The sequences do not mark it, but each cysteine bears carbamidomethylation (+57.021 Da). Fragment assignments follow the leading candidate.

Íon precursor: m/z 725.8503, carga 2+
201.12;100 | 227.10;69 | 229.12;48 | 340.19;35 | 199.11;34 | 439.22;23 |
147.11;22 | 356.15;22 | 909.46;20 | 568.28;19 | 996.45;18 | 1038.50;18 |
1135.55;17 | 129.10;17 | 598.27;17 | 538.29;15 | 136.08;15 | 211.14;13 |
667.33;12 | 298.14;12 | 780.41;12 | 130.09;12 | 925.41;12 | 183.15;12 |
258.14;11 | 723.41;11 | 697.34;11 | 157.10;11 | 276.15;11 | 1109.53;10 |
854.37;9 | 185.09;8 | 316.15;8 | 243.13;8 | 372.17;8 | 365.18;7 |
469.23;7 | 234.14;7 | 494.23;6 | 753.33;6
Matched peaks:
  147.11 y1
  276.15 y2
  439.22 y3
  538.29 y4
  667.33 y5
  780.41 y6
  909.46 y7
  1038.50 y8
  1135.55 y9
  568.28 y9 2+
  229.12 b2
  316.15 b3
  129.10 y1-H2O
  130.09 y1-NH3
  258.14 y2-H2O
  298.14 b3-H2O
  201.12 a2
  157.10 int(SP-CO)
  185.09 int(SP)
  199.11 int(PE-CO)
  227.10 int(PE)
  243.13 int(EL)
  356.15 int(PEE)
  469.23 int(PEEL)
  598.27 int(PEELE)
  697.34 int(PEELEV)
  136.08 Y immonium
Sequence: DLSPEELEVYEK - firm, 99%
Modified residues: none
Precursor mass error: -1.0 ppm
Bonds covered: 10 of 11
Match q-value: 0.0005
Precursor neutral mass: 1449.686 Da
Order not fixed by the main ion series: D1-L2

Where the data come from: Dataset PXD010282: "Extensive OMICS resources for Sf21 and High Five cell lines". Organisms in this study: Spodoptera frugiperda and Trichoplusia ni. The sample: strain: Sf21; material: cells; extract: tryptic peptides, high pH reversed-phase prefractionated; method: MaxQuant Andromeda peak list, HCD FTMS. Enzymatic digestion was performed using trypsin. Processing: isotope clusters collapsed and converted to charge 1; other peaks left as measured.